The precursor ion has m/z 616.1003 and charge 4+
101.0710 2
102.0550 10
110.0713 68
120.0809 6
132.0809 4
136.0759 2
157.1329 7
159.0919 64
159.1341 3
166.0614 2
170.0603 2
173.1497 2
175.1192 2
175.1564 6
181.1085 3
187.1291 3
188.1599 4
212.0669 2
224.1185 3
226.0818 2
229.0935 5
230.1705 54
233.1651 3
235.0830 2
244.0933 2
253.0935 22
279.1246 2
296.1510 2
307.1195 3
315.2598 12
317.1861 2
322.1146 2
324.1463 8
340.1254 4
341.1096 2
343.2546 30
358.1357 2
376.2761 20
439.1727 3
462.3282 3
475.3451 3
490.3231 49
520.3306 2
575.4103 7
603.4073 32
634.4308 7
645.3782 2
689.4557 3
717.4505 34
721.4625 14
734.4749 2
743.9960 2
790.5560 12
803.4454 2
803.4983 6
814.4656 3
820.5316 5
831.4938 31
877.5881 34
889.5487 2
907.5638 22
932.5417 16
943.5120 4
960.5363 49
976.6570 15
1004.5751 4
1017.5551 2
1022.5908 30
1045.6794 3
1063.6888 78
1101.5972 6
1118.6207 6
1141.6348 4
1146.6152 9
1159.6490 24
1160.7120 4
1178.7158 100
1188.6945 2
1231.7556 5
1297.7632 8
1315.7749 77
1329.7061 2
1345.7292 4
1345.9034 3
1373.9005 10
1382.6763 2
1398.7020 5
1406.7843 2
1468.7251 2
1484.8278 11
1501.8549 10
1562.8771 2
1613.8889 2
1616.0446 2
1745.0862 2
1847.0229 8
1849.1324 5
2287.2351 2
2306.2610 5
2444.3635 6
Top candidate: [+229.1629]-IFINNEWHDSVSGK[+229.1629]K[+229.1629]
How sure: 99%
Modifications: a TMT 6/10/11-plex tag on the N-terminus, a TMT 6/10/11-plex tag on K14 and a TMT 6/10/11-plex tag on K15; Elemental formula: C104[13C]12H180N25[15N]3O30; Monoisotopic mass: 2460.3734 Da; Backbone bonds with an ion: 13 of 14; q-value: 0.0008; Organism: Homo sapiens; Neutral mass: 2460.372 Da; Stretches of unproven order: G13-K14
Explained peaks: 102.0550 [imm. E], 110.0713 [imm. H], 120.0809 [imm. F], 159.0919 [imm. W], 226.0818 [NE-H2O internal], 229.0935 [NN internal], 230.1705 [tag ion], 244.0933 [NE internal], 253.0935 [HD internal], 296.1510 [WH-CO internal], 315.2598 [a1], 322.1146 [HDS-H2O internal], 324.1463 [WH internal], 340.1254 [HDS internal], 343.2546 [b1], 358.1357 [NNE internal], 376.2761 [y1], 439.1727 [WHD internal], 462.3282 [a2], 490.3231 [b2], 575.4103 [a3], 603.4073 [b3], 689.4557 [a4], 717.4505 [b4], 790.5560 [y3], 803.4983 [a5], 814.4656 [b5-NH3], 831.4938 [b5], 877.5881 [y4], 932.5417 [a6], 943.5120 [b6-NH3], 960.5363 [b6], 976.6570 [y5], 1045.6794 [y6-H2O], 1063.6888 [y6], 1118.6207 [a7], 1146.6152 [b7], 1160.7120 [y7-H2O], 1178.7158 [y7], 1297.7632 [y8-H2O], 1315.7749 [y8], 1398.7020 [b9], 1484.8278 [y9-NH3], 1501.8549 [y9]

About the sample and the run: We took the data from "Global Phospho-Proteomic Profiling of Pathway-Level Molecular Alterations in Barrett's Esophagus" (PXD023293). The sample was taken from Homo sapiens. Sample conditions: material: esophageal biopsy; multiplexed: Barrett's esophagus, paired adjacent normal and non-Barrett's control biopsies. Digest: trypsin. Acquired on Q Exactive HF-X. Multiply charged fragments may be listed at their singly charged m/z, since the data were charge-deconvoluted.